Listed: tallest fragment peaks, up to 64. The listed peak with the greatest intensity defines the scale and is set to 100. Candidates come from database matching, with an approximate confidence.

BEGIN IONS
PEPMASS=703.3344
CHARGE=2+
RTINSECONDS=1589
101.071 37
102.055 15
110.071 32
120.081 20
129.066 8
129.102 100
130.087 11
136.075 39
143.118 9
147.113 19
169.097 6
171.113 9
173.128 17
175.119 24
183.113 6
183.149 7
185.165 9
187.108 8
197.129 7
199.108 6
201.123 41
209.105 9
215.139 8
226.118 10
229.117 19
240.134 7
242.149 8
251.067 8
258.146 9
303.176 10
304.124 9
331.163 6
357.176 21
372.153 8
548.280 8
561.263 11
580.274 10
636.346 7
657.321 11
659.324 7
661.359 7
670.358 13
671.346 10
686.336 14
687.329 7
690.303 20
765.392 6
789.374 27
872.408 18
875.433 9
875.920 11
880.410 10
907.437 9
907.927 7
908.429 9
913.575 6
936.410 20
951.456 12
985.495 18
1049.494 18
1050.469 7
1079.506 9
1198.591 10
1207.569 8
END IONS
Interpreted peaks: 201.123 (a2); 101.071 (immonium Q); 789.374 (y6); 175.119 (y1); 357.176 (b3); 690.303 (y5); 936.410 (y7); 229.117 (b2); 1049.494 (y8); 985.495 (y8-CH4SO); 872.408 (y7-CH4SO); 102.055 (immonium E); 561.263 (y4); 580.274 (y9-H2O^2); 303.176 (y2)
Assignment: DLQLM[Oxidation]VEEEQR - 99%
Modified residues: oxidation on M5 | Chemical formula: C57H96N16O23S | Mass error: -0.9 ppm | Cleavages seen: 8 of 10 | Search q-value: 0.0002 | Order not shown by the fragments: D1-L2

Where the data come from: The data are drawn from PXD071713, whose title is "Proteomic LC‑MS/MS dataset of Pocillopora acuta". Taxon: Pocillopora acuta. Sample conditions: material: whole larvae (pool of 10); time: stage 4 settler. Proteins were cut into peptides with trypsin. Fragmentation was carried out by HCD, with Q Exactive HF as the instrument.